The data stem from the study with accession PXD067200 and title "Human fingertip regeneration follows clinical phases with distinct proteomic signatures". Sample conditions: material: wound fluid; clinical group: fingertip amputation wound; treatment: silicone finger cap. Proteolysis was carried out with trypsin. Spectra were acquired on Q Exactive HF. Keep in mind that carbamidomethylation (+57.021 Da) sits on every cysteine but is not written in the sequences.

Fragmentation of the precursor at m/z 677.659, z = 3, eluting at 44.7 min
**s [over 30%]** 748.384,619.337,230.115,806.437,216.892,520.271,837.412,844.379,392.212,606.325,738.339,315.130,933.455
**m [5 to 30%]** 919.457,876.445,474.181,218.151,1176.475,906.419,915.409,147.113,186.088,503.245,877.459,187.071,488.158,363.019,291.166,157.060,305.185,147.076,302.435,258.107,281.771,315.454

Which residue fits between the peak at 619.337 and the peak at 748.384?
The separation is 129.047, consistent with glutamate (E) at residue mass 129.043.

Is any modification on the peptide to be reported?
Nope.

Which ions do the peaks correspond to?
| m/z | ion |
|---|---|
| 147.113 | y1 |
| 186.088 | int GQ |
| 218.151 | y2 |
| 230.115 | b2 |
| 258.107 | int QE |
| 305.185 | y3 |
| 315.130 | int GQE |
| 392.212 | y4 |
| 503.245 | y5-NH3 |
| 520.271 | y5 |
| 619.337 | y6 |
| 738.339 | b6 |
| 748.384 | y7 |
| 837.412 | b7 |
| 876.445 | y8 |
| 906.419 | b8-H2O |
| 933.455 | y9 |

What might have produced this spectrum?
TQIEHEVSSSGQEVQSSAK [0.99]

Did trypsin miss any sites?
Zero.